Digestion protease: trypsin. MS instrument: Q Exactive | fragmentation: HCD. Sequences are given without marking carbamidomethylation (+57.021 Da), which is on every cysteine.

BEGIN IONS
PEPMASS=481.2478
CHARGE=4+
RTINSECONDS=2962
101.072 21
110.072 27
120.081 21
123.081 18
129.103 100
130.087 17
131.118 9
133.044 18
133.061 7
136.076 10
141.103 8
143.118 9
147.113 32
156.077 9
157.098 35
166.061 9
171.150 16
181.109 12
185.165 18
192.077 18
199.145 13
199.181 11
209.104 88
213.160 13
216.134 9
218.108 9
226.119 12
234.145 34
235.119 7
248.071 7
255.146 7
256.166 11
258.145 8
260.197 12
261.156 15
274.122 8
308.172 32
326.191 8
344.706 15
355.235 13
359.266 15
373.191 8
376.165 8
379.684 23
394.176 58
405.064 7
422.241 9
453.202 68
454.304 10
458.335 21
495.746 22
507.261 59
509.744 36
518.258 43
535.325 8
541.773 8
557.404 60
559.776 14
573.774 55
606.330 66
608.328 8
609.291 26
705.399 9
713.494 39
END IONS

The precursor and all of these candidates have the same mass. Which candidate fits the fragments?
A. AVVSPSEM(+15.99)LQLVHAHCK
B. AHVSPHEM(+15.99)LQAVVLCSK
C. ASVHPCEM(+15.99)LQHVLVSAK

AHVSPHEM(+15.99)LQAVVLCSK, candidate B. Count of matched b and y ions: 2 for A, 13 for B and 2 for C.

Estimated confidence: secure
Annotated peaks:
* 101.072 = imm. Q
* 110.072 = imm. H
* 129.103 = y1-18
* 130.087 = y1-17
* 133.044 = imm. C(cam)
* 147.113 = y1
* 171.150 = internal VV-28
* 181.109 = a2
* 185.165 = internal VL-28
* 199.145 = internal VV
* 209.104 = b2
* 213.160 = internal VL
* 216.134 = y2-18
* 234.145 = y2
* 235.119 = internal PH
* 248.071 = internal CS
* 274.122 = internal LC
* 308.172 = b3
* 373.191 = internal VLC
* 376.165 = y3-18
* 379.684 = b7^2+
* 394.176 = y3
* 453.202 = b8^2+
* 507.261 = y4
* 509.744 = b9^2+
* 573.774 = b10^2+
* 606.330 = y5
* 609.291 = b11^2+
* 705.399 = y6